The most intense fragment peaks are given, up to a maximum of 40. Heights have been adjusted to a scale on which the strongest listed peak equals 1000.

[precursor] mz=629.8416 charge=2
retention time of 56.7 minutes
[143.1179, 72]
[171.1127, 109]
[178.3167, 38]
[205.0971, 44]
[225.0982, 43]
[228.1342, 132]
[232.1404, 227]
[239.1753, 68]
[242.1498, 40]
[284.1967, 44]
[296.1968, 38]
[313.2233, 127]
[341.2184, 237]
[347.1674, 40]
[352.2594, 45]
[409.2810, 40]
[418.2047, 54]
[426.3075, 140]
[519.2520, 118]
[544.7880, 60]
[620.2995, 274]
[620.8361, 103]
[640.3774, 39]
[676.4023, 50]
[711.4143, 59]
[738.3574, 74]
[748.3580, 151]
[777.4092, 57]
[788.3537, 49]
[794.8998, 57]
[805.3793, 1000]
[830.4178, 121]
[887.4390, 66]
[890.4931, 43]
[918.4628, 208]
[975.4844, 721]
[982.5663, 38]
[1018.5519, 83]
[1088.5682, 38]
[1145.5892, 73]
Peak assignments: a2 (143.12), b2 (171.11), GIG internal (228.13), y2 (232.14), b3 (284.20), a4 (313.22), b4 (341.22), y3 (347.17), y4 (418.20), y5 (519.25), y11 2+ (544.79), y6 (620.30), precursor-H2O 2+ (620.84), y7 (748.36), y8-NH3 (788.35), y8 (805.38), y9 (918.46), y10 (975.48), y11 (1088.57), y12 (1145.59)
Candidate: LGIGLGQTTADGR, moderate, 75%; alternatively IGIGLGQTTADGR, very weak, 25%
Leucine and isoleucine cannot be told apart here.
Observed mass: 1257.669 Da

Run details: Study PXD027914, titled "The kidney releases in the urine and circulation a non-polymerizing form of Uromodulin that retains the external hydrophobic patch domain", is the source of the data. Sample conditions: organism: Homo sapiens; method: Orbitrap Fusion Lumos, trypsin digest, EThcD. Cleavage enzyme: trypsin. For these spectra the fragmentation method was HCD.